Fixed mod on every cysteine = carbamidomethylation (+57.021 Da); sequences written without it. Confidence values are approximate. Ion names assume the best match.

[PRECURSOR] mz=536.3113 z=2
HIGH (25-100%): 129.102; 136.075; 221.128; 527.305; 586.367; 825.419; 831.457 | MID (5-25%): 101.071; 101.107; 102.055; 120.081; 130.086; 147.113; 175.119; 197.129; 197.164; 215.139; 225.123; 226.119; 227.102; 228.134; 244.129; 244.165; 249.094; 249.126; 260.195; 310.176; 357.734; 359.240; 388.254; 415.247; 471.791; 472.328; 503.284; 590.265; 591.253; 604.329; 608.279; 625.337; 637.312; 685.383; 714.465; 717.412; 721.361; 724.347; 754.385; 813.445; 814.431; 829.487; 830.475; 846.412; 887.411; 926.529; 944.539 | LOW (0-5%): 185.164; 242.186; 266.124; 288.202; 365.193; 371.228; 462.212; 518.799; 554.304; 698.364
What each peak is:
y1 +R: 175.119
y2 +L: 288.202
y3 +A: 359.240
y4 +L: 472.328
y5 +N: 586.367
y6 +K: 714.465
y6++: 357.734
y7 +D: 829.487
y7++: 415.247
y8++ +L: 471.791
b2-H2O: 225.123
a1: 102.055
a2: 215.139
prec-H2O++: 527.305
imm(K): 101.107
Peptide call: ELDKNLALR, 0.99
PTMs: none | Monoisotopic mass: 1070.6084 Da | Bond coverage: 8 of 8 | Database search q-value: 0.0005 | Observed mass: 1070.608 Da | Order not shown by the fragments: none
Probably mixed in: QHVNELYSTPEYK/3 at m/z 536.59, with y1 147.113, b2 266.124, y2 310.176, b3 365.193, b5 608.279, b6 721.361, y6 724.347, y7 887.411

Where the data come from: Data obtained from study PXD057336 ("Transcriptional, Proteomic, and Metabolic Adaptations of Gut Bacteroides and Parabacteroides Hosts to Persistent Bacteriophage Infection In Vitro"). The protein sample was treated with trypsin for digestion. Fragment spectra were generated by HCD and measured on Orbitrap Exploris 480.